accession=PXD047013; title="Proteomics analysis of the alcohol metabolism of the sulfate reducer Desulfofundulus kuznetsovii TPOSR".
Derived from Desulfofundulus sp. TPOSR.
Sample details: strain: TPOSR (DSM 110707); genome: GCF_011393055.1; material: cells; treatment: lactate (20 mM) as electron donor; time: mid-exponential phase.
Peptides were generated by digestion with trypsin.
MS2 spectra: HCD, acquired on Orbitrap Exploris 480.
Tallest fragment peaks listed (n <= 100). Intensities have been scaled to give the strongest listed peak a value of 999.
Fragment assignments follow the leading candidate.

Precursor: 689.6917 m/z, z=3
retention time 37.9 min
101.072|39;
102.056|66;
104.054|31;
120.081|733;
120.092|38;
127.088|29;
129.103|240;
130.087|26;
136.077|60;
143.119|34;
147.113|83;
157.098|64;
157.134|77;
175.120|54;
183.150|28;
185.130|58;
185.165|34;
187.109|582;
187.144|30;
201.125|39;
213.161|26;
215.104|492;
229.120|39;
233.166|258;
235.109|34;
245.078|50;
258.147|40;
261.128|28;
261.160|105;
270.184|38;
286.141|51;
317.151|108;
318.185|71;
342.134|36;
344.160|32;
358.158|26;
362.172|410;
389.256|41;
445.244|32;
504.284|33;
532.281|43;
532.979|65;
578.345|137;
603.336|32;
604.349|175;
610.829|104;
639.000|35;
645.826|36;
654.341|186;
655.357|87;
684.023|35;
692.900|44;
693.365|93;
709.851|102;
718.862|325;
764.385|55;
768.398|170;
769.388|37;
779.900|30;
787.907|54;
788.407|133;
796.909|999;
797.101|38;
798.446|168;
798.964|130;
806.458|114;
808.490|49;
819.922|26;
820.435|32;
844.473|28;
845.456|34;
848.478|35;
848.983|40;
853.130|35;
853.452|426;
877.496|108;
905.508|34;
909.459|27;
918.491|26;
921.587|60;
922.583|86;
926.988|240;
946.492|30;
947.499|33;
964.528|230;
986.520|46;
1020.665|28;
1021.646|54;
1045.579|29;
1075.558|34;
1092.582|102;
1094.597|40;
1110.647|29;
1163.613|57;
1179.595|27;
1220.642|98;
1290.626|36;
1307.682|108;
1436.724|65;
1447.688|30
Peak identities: 147.11: y1 +K | 578.35: y4 +RFQ | 693.37: y5 +D | 806.46: y6 +L | 877.50: y7 +A | 964.53: y8 +S | 1092.58: y9 +Q | 1163.61: y10 +A | 1220.64: y11 +G | 610.83: y11^2+ | 1307.68: y12 +S | 654.34: y12^2+ | 1436.72: y13 +E | 718.86: y13^2+ | 768.40: y14^2+ +V | 796.91: y15^2+ +G | 853.45: y16^2+ +L | 926.99: y17^2+ +F | 215.10: b2 +DV | 362.17: b3 +F | 532.28: b5 +LG | 129.10: y1-H2O | 130.09: y1-NH3 | 258.15: y2-NH3 | 947.50: y8-NH3 | 1075.56: y9-NH3 | 645.83: y12-NH3^2+ | 709.85: y13-H2O^2+ | 787.91: y15-H2O^2+ | 788.41: y15-NH3^2+ | 344.16: b3-H2O | 187.11: a2 | 504.28: a5 | 684.02: p-NH3^3+ | 157.10: internal-GV | 157.13: internal-AL-CO | 185.13: internal-AL | 201.13: internal-VE-CO | 229.12: internal-VE | 233.17: internal-FL-CO | 261.16: internal-FL | 270.18: internal-LGV | 286.14: internal-GVE | 318.19: internal-FLG | 101.07: imm Q | 102.06: imm E | 120.08: imm F
Likeliest peptide: DVFLGVESGAQSALDRFQK (confidence 99%)
Formula: C91H143N25O30
Calculated mass: 2066.0433 Da
Error: +4.8 ppm
Matched intensity: 75%
Bonds covered: 15 of 18